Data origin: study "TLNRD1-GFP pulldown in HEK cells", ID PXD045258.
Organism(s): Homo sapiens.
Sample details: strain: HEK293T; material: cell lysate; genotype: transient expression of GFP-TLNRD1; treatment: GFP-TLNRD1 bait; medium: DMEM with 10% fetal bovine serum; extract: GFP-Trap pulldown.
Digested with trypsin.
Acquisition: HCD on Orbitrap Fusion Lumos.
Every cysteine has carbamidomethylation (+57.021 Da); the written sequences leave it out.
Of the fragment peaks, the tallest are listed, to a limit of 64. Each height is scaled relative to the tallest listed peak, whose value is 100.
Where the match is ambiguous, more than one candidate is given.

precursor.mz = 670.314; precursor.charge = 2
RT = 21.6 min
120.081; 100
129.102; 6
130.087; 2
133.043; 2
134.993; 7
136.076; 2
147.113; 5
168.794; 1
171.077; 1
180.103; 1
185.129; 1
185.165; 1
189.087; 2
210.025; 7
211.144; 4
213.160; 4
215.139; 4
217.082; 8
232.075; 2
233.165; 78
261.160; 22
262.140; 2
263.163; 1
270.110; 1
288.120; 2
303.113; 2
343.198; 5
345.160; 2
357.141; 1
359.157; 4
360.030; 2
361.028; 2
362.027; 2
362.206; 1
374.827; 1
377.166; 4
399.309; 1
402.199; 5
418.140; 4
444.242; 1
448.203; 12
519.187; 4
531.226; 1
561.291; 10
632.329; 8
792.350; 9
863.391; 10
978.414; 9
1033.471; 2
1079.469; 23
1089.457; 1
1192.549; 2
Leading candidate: FLTDACALAS(fo)DK
Posterior probability: 0.90
Competing matches: nothing close
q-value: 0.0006
From protein: Talin rod domain-containing protein 1 (TLNRD1, Q9H1K6)
Position in protein: 193-204
Measured neutral mass: 1338.613 Da
Peak labels: 120.081 = immonium F, 233.165 = a2+, 1079.469 = y10+, 261.160 = b2+, 448.203 = y4+, 863.391 = y8+, 561.291 = y5+, 978.414 = y9+, 792.350 = y7+, 632.329 = y6+, 217.082 = internal TD, 129.102 = y1-H2O+, 147.113 = y1+, 377.166 = y3+, 359.157 = y3-H2O+, 215.139 = internal LT, 418.140 = internal DACA, 232.075 = internal AC, 262.140 = y2+, 133.043 = immonium C(cam), 130.087 = y1-NH3+, 288.120 = internal TDA, 189.087 = internal TD-CO, 345.160 = internal CAL, 303.113 = internal ACA, 1192.549 = y11+, 270.110 = internal TDA-H2O, 185.129 = internal AL, 531.226 = y10-H2O++, 362.206 = b3+